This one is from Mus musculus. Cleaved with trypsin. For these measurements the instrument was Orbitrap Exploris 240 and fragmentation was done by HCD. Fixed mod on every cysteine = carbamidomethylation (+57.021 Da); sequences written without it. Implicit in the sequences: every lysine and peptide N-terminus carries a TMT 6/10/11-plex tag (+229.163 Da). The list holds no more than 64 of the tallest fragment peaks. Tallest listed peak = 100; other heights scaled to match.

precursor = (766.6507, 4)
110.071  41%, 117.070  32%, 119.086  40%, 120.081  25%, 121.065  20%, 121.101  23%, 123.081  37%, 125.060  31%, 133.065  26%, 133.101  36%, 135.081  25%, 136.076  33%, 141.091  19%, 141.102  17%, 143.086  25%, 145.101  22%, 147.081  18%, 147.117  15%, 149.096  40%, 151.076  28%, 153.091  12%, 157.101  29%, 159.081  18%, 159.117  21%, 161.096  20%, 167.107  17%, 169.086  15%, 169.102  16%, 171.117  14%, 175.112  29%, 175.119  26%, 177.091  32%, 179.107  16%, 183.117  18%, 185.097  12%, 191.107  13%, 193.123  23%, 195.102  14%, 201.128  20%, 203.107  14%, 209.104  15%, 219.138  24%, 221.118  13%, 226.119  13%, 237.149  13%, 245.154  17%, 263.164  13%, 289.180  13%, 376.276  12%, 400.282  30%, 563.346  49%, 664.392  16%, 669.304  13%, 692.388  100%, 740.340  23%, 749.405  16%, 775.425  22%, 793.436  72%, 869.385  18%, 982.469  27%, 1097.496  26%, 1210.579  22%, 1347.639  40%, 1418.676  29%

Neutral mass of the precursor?
3062.574 Da, which is the difference m/z − 1.00728 multiplied by 4.

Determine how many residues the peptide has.
Number of residues: 25.

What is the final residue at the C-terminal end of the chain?
Arginine, R.

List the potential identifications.
1. GIYETPAGTILYHAHLDIEAFTMDR 0.99

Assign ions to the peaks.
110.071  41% [Imm-H], 117.070  32% [?], 119.086  40% [?], 120.081  25% [Imm-F], 121.065  20% [?], 121.101  23% [?], 123.081  37% [?], 125.060  31% [?], 133.065  26% [?], 133.101  36% [?], 135.081  25% [?], 136.076  33% [Imm-Y], 141.091  19% [?], 141.102  17% [?], 143.086  25% [?], 145.101  22% [?], 147.081  18% [?], 147.117  15% [?], 149.096  40% [?], 151.076  28% [?], 153.091  12% [?], 157.101  29% [?], 159.081  18% [?], 159.117  21% [?], 161.096  20% [?], 167.107  17% [?], 169.086  15% [?], 169.102  16% [?], 171.117  14% [?], 175.112  29% [?], 175.119  26% [y1], 177.091  32% [?], 179.107  16% [?], 183.117  18% [?], 185.097  12% [?], 191.107  13% [?], 193.123  23% [?], 195.102  14% [?], 201.128  20% [?], 203.107  14% [?], 209.104  15% [?], 219.138  24% [?], 221.118  13% [?], 226.119  13% [internal PAG], 237.149  13% [?], 245.154  17% [?], 263.164  13% [?], 289.180  13% [?], 376.276  12% [?], 400.282  30% [?], 563.346  49% [b3], 664.392  16% [a4], 669.304  13% [y5], 692.388  100% [b4], 740.340  23% [y6], 749.405  16% [?], 775.425  22% [b5-18], 793.436  72% [b5], 869.385  18% [y7], 982.469  27% [y8], 1097.496  26% [y9], 1210.579  22% [y10], 1347.639  40% [y11], 1418.676  29% [y12]

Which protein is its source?
Argininosuccinate synthase (Ass1, P16460), residues 280 to 304.

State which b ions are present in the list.
b3, b4 and b5.

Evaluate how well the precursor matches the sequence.
m/z calculated: 766.6416. Resulting error: +11.8 ppm.

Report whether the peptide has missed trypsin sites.
The peptide contains none.